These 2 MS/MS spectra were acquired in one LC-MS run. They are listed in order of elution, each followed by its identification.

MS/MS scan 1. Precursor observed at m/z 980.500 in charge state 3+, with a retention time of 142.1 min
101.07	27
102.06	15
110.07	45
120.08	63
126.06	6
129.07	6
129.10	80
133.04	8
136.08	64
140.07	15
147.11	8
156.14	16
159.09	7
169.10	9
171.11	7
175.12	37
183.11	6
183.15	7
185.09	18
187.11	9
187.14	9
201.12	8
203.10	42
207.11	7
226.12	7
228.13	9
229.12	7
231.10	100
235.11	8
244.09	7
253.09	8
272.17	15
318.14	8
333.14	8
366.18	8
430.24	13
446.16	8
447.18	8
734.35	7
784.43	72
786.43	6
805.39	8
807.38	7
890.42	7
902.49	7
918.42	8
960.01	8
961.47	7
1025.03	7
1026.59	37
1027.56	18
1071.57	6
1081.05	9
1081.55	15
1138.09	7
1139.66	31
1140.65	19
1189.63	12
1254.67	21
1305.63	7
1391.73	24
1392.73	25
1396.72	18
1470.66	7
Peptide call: TEVSFTLNEDLAN[Deamidated]IHDIGGKPASVSAPR (confidence 85%)
Mods: deamidation on N13
Protein match: General transcription factor IIF subunit 2 (GTF2F2, P13984)
Neutral mass: 2938.478 Da
Ion assignments: b2 (231.10); y8 (784.43); imm F (120.08); imm H (110.07); a2 (203.10); y11 (1026.59); y1 (175.12); y12 (1139.66); y14+i (1392.73); y14 (1391.73); y13 (1254.67); y2 (272.17); imm E (102.06); y21(2+) (1081.55); y4 (430.24); int(VS) (187.11); int(LN) (228.13); int(PA) (169.10); int(HD) (253.09); y19(2+) (960.01); int(EV-28) (201.12); int(N[Deamidated]IH) (366.18); int(SF) (235.11); int(IG) (171.11); y4-17(2+) (207.11); int(EV) (229.12); y22(2+) (1138.09); int(NE) (244.09); y18(2+) (902.49)

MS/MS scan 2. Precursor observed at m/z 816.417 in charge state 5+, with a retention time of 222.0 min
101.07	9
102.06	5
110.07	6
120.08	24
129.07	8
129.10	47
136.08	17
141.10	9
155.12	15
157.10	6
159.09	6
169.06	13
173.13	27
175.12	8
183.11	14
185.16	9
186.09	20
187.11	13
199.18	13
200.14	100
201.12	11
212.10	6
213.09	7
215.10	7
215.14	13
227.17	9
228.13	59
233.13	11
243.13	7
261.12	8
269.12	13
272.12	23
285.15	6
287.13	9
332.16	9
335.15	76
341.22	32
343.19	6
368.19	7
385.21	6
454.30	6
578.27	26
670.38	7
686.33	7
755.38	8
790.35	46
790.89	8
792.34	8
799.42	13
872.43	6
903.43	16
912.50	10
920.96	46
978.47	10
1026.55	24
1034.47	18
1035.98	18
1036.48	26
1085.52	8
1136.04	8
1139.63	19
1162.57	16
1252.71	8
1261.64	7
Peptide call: NIILEEGKEILVGDVGQTVDDPYATFVKMLPDKDC[Carbamidomethyl]R (confidence 99%)
Mods: carbamidomethylation on C35
Protein match: Cofilin-1 (CFL1, P23528)
Neutral mass: 4077.049 Da
Ion assignments: a2 (200.14); y2 (335.15); b2 (228.13); int(VG-28) (129.10); y15(2+) (920.96); y6 (790.35); b3 (341.22); int(TV-28) (173.13); y17(2+)+i (1036.48); y4 (578.27); imm F (120.08); b9 (1026.55); int(VGD) (272.12); int(GQ) (186.09); b10 (1139.63); y8 (1034.47); y17(2+) (1035.98); imm Y (136.08); y7 (903.43); y9 (1162.57); int(TV-18) (183.11); int(DV-28) (187.11); int(II-28) (199.18); int(GQT-18) (269.12); int(LE-28) (215.14); int(PY-28) (233.13); int(TV) (201.12); y16(2+) (978.47); imm Q (101.07); int(GQT) (287.13); int(PYA) (332.16); int(II) (227.17); y13(2+) (790.89); y18(2+) (1085.52); y1 (175.12); y19(2+) (1136.04); int(PY) (261.12); y12(2+) (755.38); b11 (1252.71); int(LE) (243.13); y10 (1261.64); int(DV) (215.10); int(DP) (213.09); int(VG) (157.10); b4 (454.30); int(LVGD) (385.21); int(VGQ) (285.15); y14(2+) (872.43); imm E (102.06)

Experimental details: organism=Homo sapiens. The study maps proteome changes in primary human peripheral blood mononuclear cells after inflammatory stimulation and after treatment of activated cells with the glucocorticoid dexamethasone. This dataset holds the nuclear protein fraction of stimulated, dexamethasone-treated cells from three donors, each split into four fractions and measured twice. The sample: material: peripheral blood mononuclear cells; treatment: inflammatory stimulation plus dexamethasone; extract: nuclear proteins; method: Q Exactive LC-MS/MS. Protease: trypsin. Acquired with HCD fragmentation.